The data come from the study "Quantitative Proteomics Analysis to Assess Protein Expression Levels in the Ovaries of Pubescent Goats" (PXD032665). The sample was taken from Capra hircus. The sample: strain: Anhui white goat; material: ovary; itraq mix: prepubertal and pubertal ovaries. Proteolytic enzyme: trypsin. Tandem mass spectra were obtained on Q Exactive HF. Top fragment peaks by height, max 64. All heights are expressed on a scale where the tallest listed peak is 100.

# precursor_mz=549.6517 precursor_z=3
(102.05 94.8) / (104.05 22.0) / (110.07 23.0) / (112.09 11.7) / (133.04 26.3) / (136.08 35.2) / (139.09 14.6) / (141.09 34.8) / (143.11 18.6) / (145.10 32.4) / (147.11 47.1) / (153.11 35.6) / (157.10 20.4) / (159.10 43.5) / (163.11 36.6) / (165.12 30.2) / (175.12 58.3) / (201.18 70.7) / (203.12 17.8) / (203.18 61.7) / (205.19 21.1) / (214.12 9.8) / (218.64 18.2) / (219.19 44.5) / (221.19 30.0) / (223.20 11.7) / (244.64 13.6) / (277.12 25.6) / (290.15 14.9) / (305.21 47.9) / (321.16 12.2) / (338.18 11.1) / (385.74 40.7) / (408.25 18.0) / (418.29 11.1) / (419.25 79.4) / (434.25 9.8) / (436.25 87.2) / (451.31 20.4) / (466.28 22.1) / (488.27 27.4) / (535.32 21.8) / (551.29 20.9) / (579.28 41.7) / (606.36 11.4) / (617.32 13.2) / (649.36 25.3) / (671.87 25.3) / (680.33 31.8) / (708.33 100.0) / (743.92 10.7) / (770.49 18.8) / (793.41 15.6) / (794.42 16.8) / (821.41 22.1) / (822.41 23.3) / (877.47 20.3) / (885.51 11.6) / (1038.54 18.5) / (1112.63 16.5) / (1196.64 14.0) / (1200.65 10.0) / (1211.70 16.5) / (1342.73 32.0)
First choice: (+304.21)-MVNLDK(+304.21)YR, near certain
Formula: C59[13C]14H123N19[15N]2O19S | Precursor mass error: -6.2 ppm | Bonds covered: 7 of 7 | From protein: Glutathione peroxidase (GPx4, C7EXB8) | Position in protein: 51-58 | Protein's organism: Capra hircus | Neutral mass: 1645.933 Da
Peak labels: 104.05 [imm(M)], 112.09 [imm(R-NH3)], 136.08 [imm(Y)], 175.12 [y1], 305.21 [cleaved tag], 321.16 [y2-NH3], 338.18 [y2], 385.74 [y3^2+], 408.25 [a1], 434.25 [y4-H2O^2+], 436.25 [b1], 535.32 [b2], 606.36 [y7^2+], 649.36 [b3], 770.49 [y3], 877.47 [b5], 885.51 [y4], 1112.63 [y6], 1211.70 [y7]